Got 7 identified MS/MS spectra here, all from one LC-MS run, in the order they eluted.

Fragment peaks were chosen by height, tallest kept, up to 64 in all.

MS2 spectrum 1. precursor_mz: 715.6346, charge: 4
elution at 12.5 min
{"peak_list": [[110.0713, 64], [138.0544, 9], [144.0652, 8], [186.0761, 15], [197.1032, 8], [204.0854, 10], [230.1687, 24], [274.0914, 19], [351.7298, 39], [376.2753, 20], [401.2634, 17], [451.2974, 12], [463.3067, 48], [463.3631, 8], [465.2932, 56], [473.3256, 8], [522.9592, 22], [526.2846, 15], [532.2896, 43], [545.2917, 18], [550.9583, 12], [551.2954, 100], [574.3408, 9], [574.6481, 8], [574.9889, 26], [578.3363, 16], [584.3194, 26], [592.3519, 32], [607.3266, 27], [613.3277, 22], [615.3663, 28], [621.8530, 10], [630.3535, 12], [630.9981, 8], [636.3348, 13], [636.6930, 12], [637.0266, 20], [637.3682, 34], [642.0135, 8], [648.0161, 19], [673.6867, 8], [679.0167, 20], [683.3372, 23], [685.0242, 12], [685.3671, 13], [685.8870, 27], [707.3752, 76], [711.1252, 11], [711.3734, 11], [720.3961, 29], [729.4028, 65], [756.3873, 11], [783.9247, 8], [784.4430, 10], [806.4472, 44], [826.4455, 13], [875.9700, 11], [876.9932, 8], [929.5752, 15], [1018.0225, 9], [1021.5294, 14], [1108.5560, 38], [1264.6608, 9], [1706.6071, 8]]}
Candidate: [TMT6plex]-K[TMT6plex]DVQPESQSHGVSSQVDESK[TMT6plex] at M+1 [0.99]
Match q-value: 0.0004
Species: Gallus gallus
Labelled peaks:
y1 376.2753
y2 463.3067
y3 592.3519
y4 707.3752
y5 806.4472
y7 1021.5294
y8 1108.5560
y10 1264.6608
b2^2 351.7298
b3^2 401.2634
b4 929.5752
b4^2 465.2932
b6^2 578.3363
b7^2 621.8530
b8^2 685.8870
b9^2 729.4028
b10^3 532.2896
b11^2 826.4455
b11^3 551.2954
b12^2 875.9700
b12^3 584.3194
b13^3 613.3277
b15^3 685.0242
b17^3 756.3873
y3-H2O 574.3408
b9-H2O^2 720.3961
b15-H2O^2 1018.0225
precursor-NH3^4 711.1252
imm(H) 110.0713
cleaved tag 230.1687
precursor-NH3^4 isotope 711.3734

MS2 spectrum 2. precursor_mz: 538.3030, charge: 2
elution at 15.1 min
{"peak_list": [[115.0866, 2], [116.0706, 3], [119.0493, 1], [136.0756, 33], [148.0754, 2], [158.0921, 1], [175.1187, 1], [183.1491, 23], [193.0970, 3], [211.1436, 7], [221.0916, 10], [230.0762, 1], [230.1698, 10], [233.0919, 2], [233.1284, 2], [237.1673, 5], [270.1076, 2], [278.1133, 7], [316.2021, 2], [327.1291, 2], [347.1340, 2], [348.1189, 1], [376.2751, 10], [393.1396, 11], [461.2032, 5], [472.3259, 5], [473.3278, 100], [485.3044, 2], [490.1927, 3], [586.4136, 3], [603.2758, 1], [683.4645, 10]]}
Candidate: YGGDPIPK[TMT6plex] [0.99]
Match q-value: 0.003
Labelled peaks:
y1 376.2751
y2 473.3278
y3 586.4136
y4 683.4645
b2 221.0916
b3 278.1133
b4 393.1396
b5 490.1927
b6 603.2758
a2 193.0970
internal-PI-CO 183.1491
internal-PI 211.1436
internal-GGD 230.0762
internal-GDP 270.1076
internal-GGDP 327.1291
imm(Y) 136.0756
cleaved tag 230.1698

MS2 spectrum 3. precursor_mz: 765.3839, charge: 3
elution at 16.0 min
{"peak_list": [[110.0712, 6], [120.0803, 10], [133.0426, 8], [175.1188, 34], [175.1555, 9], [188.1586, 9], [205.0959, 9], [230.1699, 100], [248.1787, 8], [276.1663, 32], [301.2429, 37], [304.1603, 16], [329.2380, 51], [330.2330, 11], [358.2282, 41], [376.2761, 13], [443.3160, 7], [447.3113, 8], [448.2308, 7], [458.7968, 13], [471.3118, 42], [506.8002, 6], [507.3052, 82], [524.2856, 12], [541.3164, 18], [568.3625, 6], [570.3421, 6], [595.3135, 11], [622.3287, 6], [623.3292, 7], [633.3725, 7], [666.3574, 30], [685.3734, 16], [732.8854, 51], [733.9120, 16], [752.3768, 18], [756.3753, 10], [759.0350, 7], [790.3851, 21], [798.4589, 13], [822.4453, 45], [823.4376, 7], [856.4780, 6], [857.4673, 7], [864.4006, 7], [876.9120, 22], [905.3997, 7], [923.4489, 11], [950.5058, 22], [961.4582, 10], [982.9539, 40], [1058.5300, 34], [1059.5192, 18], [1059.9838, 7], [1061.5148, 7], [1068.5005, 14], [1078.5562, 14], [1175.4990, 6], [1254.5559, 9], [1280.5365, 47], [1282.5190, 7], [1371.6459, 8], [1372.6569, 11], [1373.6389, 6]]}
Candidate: [TMT6plex]-VPDK[TMT6plex]N[Deamidated]SC[Carbamidomethyl]QDVNEC[Carbamidomethyl]LR at M+1 [0.90]
Species: Gallus gallus
Labelled peaks:
y1 175.1188
y3 448.2308
y6 790.3851
y7 905.3997
y10 1280.5365
y12^2 876.9120
y14^2 982.9539
b1 329.2380
b3 541.3164
b5^2 507.3052
b9^2 752.3768
b12^2 923.4489
y9-H2O 1175.4990
b7-NH3^2 622.3287
a1 301.2429
precursor-H2O^3 759.0350
internal-PDK[TMT6plex] 570.3421
internal-PDK[TMT6plex]N[Deamidated] 685.3734
imm(C(cam)) 133.0426
cleaved tag 230.1699

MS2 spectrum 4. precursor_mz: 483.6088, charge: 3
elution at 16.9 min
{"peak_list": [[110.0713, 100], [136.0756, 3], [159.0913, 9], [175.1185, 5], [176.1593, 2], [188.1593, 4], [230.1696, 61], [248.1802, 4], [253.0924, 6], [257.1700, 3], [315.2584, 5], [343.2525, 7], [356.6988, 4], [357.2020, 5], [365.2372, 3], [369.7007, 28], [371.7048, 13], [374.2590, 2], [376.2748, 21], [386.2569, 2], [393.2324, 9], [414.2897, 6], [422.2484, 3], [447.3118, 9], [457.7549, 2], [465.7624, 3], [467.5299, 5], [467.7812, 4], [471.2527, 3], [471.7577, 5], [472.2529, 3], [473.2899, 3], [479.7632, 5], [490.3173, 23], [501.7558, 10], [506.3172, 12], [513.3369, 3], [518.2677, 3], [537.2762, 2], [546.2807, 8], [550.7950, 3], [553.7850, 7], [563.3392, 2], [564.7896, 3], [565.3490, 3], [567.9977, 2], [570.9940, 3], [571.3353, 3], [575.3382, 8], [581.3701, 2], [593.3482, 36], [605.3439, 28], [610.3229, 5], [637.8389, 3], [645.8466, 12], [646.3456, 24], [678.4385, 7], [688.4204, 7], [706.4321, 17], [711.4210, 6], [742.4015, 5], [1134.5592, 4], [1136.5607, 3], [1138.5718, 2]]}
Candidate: [TMT6plex]-IAPAEGPDAK[TMT6plex] and a sodium ion in place of a proton (+21.982 Da), position not fixed by the fragments [0.90]
Species: Gallus gallus
Labelled peaks:
y1 376.2748
y2 447.3118
y5^2 369.7007
y8^2 518.2677
y9^2 553.7850
b1 343.2525
b2 414.2897
b5 711.4210
a1 315.2584
cleaved tag 230.1696

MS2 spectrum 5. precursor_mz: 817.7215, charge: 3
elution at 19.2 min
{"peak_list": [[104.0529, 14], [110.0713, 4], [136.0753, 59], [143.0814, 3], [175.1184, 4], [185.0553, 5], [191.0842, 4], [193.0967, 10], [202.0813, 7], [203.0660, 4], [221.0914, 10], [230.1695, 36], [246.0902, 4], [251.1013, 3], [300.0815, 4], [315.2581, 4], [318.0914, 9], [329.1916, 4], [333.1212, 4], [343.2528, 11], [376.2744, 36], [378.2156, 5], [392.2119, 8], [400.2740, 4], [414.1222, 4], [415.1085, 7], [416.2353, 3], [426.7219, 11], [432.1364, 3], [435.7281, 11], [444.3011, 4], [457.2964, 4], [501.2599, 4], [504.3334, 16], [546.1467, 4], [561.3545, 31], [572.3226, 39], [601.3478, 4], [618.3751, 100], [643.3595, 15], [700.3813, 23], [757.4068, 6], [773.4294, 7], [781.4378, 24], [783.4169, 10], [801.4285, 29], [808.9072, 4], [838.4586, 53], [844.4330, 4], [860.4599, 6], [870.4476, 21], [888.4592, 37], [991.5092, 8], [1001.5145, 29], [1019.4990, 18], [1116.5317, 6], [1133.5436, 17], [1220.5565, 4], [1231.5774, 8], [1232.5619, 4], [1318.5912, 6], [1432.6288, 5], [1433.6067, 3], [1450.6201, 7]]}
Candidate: [TMT6plex]-IGGDAGTSMNSN[Deamidated]DYGYGGQK[TMT6plex] [0.98]
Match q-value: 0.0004
Labelled peaks:
y1 376.2744
y2 504.3334
y3 561.3545
y4 618.3751
y5 781.4378
y6 838.4586
y7 1001.5145
y7^2 501.2599
y9 1231.5774
b1 343.2528
b2 400.2740
b3 457.2964
b4 572.3226
b5 643.3595
b6 700.3813
b7 801.4285
b8 888.4592
b9 1019.4990
b10 1133.5436
b13 1450.6201
y4-NH3 601.3478
b7-H2O 783.4169
b8-H2O 870.4476
b13-NH3 1433.6067
a1 315.2581
a7 773.4294
a8 860.4599
a9 991.5092
internal-SN[Deamidated]-H2O 185.0553
internal-YG-CO 193.0967
internal-NS 202.0813
internal-SN[Deamidated] 203.0660
internal-YG 221.0914
internal-MN 246.0902
internal-SN[Deamidated]D-H2O 300.0815
internal-SN[Deamidated]D 318.0914
internal-SMN 333.1212
internal-NSN[Deamidated]D 432.1364
imm(M) 104.0529
imm(Y) 136.0753
cleaved tag 230.1695

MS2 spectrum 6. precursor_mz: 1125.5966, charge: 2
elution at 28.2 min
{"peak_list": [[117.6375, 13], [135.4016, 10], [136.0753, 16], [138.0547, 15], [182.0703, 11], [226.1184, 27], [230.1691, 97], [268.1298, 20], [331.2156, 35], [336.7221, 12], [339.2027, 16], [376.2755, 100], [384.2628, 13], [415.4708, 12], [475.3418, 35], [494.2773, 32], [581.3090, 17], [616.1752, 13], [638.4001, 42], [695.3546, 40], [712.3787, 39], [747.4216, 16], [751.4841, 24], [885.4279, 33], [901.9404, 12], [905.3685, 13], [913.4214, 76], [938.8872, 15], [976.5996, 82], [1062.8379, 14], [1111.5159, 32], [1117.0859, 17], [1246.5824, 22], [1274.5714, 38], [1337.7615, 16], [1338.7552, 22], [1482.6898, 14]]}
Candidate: [TMT6plex]-TYSNW[Dioxidation]PTYPQLYVK[TMT6plex] [0.90]
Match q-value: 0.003
Species: Gallus gallus
Labelled peaks:
y1 376.2755
y2 475.3418
y3 638.4001
y4 751.4841
y6 976.5996
y9 1337.7615
b1 331.2156
b2 494.2773
b3 581.3090
b4 695.3546
b5 913.4214
b7 1111.5159
b8 1274.5714
b10-NH3 1482.6898
a5 885.4279
a8 1246.5824
precursor-NH3^2 1117.0859
internal-PQ 226.1184
internal-PQL 339.2027
imm(Y) 136.0753
cleaved tag 230.1691
y9 isotope 1338.7552

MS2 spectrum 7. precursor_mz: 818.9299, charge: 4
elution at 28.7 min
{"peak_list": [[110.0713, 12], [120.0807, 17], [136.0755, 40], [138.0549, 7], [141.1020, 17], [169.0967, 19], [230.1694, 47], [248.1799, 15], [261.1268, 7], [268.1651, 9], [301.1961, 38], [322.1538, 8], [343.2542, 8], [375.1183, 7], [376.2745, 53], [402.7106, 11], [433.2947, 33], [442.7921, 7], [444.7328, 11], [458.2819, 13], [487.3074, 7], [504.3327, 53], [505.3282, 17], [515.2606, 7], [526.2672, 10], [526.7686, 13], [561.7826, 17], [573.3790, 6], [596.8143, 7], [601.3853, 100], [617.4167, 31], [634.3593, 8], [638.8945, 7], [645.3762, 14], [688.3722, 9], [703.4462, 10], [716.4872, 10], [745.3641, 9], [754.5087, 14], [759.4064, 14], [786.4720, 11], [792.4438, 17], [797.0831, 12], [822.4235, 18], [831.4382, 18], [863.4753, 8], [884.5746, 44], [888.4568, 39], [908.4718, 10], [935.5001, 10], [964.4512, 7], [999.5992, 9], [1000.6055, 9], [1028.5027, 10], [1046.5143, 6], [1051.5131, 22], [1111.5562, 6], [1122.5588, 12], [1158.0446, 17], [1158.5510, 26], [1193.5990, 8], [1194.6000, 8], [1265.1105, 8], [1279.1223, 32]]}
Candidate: [TMT6plex]-IDTEAEGTVADDQGPRPAFDLEIPAGK[TMT6plex] at M+2 [0.99]
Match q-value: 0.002
Species: Gallus gallus
Labelled peaks:
y1 376.2745
y2 433.2947
y3 504.3327
y4 601.3853
y4^2 301.1961
y10^2 645.3762
b1 343.2542
b2 458.2819
b4 688.3722
b5 759.4064
b6 888.4568
b8 1046.5143
b20^2 1158.0446
b22^2 1279.1223
y3-NH3 487.3074
b8-H2O 1028.5027
internal-PA-CO 141.1020
internal-PA 169.0967
imm(F) 120.0807
cleaved tag 230.1694
b20^2 isotope 1158.5510

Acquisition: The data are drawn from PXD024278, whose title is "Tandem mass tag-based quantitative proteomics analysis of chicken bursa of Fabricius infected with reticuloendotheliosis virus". Origin (species): Gallus gallus. The digest was prepared with trypsin. Instrument: Q Exactive Plus, HCD.